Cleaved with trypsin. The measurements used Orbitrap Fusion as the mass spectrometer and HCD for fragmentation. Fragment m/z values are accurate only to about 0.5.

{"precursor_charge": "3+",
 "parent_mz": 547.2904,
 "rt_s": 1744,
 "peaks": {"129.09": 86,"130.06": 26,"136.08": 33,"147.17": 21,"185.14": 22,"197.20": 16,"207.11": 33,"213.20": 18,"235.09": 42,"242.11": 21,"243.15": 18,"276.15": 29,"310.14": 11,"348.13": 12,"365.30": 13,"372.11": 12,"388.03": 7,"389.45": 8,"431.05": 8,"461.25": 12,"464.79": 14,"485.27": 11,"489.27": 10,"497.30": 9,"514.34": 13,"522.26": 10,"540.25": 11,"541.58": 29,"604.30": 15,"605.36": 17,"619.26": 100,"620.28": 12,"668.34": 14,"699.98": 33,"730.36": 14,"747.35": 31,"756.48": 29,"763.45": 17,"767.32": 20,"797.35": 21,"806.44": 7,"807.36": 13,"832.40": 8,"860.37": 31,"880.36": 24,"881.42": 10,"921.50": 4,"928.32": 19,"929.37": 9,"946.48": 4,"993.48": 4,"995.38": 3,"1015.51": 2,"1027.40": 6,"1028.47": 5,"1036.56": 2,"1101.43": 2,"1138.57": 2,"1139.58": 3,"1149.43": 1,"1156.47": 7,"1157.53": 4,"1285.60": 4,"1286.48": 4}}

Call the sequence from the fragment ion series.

The precursor at m/z 547.2904 with charge 3+ has a neutral mass of 1638.849 Da.

From a start of water plus a proton (19.018), the y ions read from the C-terminal end:
y1 147.17: +128.15 = K/Q
y2 310.14: +162.97 = Y
y4 540.25: +230.11 = a mass that would fit D + D, or E + T, or M + V
y5 668.34: +128.09 = K/Q
y6 797.35: +129.01 = E
y7 928.32: +130.97 = M
y8 1027.40: +99.08 = V
y9 1156.47: +129.07 = E
y10 1285.60: +129.13 = E
Last y -> MH+ (whole peptide): 354.26 = an open gap

Result: <gap 354.26>EEVME(K/Q)<gap 230.11>Y(K/Q), incomplete where a mass is shown.

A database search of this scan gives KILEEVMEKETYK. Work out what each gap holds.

354.26: KIL, 354.263 by calculation
230.11: ET, 230.090 by calculation
Whole peptide: calculated 1638.854 Da, measured 1638.849.

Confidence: 99%
Fragment matches: y1 at 147.17, y2 at 310.14, y4 at 540.25, y5 at 668.34, y6 at 797.35, y7 at 928.32, y7^2 at 464.79, y8 at 1027.40, y8^2 at 514.34, y9 at 1156.47, y10 at 1285.60, y11^2 at 699.98, y12^2 at 756.48, b2 at 242.11, b12^2 at 747.35, y1-H2O at 129.09, y4-H2O at 522.26, y9-NH3 at 1139.58, Imm-Y at 136.08, y7 13C at 929.37, y9 13C at 1157.53